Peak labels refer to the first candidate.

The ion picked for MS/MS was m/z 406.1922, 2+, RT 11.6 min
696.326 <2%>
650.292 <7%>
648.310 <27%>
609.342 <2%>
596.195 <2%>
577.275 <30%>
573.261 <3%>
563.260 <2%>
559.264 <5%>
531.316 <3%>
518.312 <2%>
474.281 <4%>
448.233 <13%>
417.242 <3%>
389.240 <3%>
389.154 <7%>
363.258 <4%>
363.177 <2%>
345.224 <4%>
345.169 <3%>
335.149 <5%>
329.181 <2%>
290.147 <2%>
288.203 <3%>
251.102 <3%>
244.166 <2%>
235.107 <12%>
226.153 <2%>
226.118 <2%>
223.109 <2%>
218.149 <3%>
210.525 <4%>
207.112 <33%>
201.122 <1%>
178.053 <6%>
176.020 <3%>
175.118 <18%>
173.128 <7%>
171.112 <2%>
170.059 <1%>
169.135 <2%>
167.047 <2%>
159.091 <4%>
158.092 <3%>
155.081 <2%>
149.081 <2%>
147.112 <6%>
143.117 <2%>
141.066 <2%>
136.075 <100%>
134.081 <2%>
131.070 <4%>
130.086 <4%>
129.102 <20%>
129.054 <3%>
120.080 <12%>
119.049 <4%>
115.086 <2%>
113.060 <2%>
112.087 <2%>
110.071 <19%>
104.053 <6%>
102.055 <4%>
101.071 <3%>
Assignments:
102.055  imm. E
112.087  imm. R-NH3
136.075  imm. Y
143.117  int GL-CO
158.092  y1-NH3+
171.112  int GL
175.118  y1+
207.112  a2+
235.107  b2+
288.203  y2+
345.224  y3+
448.233  y4+
559.264  y5-H2O+
577.275  y5+
648.310  y6+
Peptide call: YAECGLR (confident, 99%)
Formula: C34H54N10O11S; Calculated mass: 810.3694 Da; Precursor mass error: +0.5 ppm; Cleavages seen: 6 of 6; Taxon: Mus musculus; Neutral mass: 810.370 Da; Stretches of unproven order: none

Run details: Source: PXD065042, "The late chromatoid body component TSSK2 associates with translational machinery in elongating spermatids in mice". Sampled organism(s): Mus musculus. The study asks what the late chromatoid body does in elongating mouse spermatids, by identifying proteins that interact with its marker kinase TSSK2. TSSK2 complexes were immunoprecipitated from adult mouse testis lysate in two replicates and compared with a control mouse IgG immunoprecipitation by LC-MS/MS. Testis lysate in 1% Triton X-100; co-IP with anti-TSSK2 or mouse IgG on Protein G Dynabeads; on-bead digestion; nano-LC C18 40 min gradient; Q Exactive HF DDA top-10 HCD; Mascot/Proteome Discoverer search. Recorded for this sample: strain: C57BL/6; material: testis lysate; treatment: anti-TSSK2 immunoprecipitation; extract: co-immunoprecipitation on Protein G beads. The proteins had been digested by trypsin. Which instrument and fragmentation? Q Exactive HF and HCD.